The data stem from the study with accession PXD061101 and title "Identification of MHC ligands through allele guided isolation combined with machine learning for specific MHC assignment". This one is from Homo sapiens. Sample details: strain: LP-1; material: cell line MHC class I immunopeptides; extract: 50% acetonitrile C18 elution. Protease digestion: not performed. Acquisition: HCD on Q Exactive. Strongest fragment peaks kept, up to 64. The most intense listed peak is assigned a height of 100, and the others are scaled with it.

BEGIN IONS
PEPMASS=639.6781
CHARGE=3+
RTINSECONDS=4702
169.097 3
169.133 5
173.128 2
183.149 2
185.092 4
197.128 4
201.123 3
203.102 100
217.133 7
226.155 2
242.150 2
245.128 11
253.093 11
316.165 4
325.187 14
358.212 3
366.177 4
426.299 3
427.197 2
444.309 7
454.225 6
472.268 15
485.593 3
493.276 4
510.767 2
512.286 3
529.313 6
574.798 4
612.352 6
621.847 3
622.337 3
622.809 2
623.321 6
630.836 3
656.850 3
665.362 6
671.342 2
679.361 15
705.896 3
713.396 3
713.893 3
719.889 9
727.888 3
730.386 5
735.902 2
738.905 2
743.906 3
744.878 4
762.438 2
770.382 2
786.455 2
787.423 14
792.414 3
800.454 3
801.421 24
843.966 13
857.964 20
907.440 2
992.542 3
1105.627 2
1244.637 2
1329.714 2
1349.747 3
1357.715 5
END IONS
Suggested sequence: DHLFRKFHYLPFLPS (secure)
Modified residues: none; Theoretical neutral mass: 1916.0097 Da; Error: +1.4 ppm; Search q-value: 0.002; Source protein: HLA class II histocompatibility antigen, DR alpha chain (HLA-DRA, P01903); Location: 167-181; Organism: Homo sapiens; Residues whose order the peaks leave open: D1-H2, F4-Y9, P14-S15
Marked peaks:
185.092 → y2-H2O
203.102 → y2
217.133 → int PF-CO
245.128 → int PF
253.093 → b2
358.212 → int LPF
366.177 → b3
679.361 → b10^2
727.888 → b11^2
792.414 → b12-H2O^2
801.421 → b12^2
857.964 → b13^2
1244.637 → b9
1329.714 → a10
1357.715 → b10